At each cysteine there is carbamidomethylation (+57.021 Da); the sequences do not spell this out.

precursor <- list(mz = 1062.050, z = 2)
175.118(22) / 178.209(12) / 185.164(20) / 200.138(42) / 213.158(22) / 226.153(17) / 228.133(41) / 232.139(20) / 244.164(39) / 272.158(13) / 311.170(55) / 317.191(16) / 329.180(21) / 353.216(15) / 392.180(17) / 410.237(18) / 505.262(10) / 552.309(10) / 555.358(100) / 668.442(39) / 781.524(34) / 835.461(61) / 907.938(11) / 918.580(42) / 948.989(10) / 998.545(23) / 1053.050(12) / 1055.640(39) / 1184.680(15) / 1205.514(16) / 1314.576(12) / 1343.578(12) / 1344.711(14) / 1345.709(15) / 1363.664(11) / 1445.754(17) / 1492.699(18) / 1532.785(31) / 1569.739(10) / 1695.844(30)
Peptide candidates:
1. NITVYSTCEHHLLPIIGR [99%]
Modifications: only the fixed ones; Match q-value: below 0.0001; Protein match: GTP cyclohydrolase 1 (folE, A5FHM7); Position in protein: 104-121; Species: Flavobacterium johnsoniae
Interpreted peaks: y5 (555.358); b3-H2O (311.170); y8 (918.580); a2 (200.138); b2 (228.133); y6 (668.442); y9 (1055.640); y7 (781.524); y13 (1532.785); y14 (1695.844); y1 (175.118); b3 (329.180); y2 (232.139); b4-H2O (410.237); y12 (1445.754); b10 (1205.514); y10 (1184.680); y11 isotope (1345.709); y11 (1344.711); precursor-H2O++ (1053.050)

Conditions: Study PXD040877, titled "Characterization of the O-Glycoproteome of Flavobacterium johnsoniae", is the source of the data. Sample species: Flavobacterium johnsoniae UW101. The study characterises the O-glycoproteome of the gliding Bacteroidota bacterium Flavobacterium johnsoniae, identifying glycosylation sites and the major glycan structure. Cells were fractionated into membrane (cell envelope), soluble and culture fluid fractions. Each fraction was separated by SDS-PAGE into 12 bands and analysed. Sample conditions: strain: UW101; material: soluble fraction; extract: SDS-PAGE gel bands, trypsin digest. The enzyme used for digestion was trypsin. Instrument for these spectra: Orbitrap Fusion Lumos.